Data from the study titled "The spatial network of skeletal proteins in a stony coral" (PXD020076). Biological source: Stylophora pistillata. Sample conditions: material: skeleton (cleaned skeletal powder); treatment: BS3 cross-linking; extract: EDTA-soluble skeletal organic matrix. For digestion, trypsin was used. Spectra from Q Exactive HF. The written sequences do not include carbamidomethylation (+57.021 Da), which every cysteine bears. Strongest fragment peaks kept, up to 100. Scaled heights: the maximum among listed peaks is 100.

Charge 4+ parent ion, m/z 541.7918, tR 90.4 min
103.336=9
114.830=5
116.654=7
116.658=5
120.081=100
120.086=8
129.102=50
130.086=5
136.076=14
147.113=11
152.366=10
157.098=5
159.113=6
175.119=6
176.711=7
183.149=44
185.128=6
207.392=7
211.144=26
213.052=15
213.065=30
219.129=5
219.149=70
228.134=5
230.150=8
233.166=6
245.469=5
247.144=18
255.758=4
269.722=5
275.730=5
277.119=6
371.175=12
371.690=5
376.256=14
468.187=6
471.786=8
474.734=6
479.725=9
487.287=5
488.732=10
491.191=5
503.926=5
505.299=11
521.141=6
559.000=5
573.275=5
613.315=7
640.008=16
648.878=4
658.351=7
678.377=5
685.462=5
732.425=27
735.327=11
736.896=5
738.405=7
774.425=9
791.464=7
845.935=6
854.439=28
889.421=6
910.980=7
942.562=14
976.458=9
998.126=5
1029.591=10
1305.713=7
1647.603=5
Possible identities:
- VFPLCGGKFQ(+0.98)SPINIETKK [fairly confident, 95%]
PTMs: deamidation on Q10; Theoretical neutral mass: 2163.1398 Da; Precursor error: -0.8 ppm; Share of listed intensity explained: 63%; Backbone bonds with an ion: 11 of 18; Protein match: carbonic anhydrase (CA2, C0IX24); Location: 35-53; Taxon: Stylophora pistillata; Order not fixed by the main ion series: V1-F2, G6-K8, F9-Q10, P12-I13, N14-I15, T17-K18
Matched peaks:
120.081	imm. F
129.102	y1-H2O
130.086	y1-NH3
147.113	y1
183.149	int. PL-CO
211.144	int. PL
219.149	a2
228.134	int. IN
230.150	int. TK
247.144	b2
277.119	int. FQ(+0.98)
371.175	int. PLC
376.256	y3
471.786	y8++
487.287	y4-H2O
505.299	y4
613.315	int. PLCGGK
640.008	y17+++
732.425	y6
774.425	y14++
845.935	y15-NH3++
854.439	y15++
910.980	y16++
942.562	y8
1029.591	y9
1305.713	y11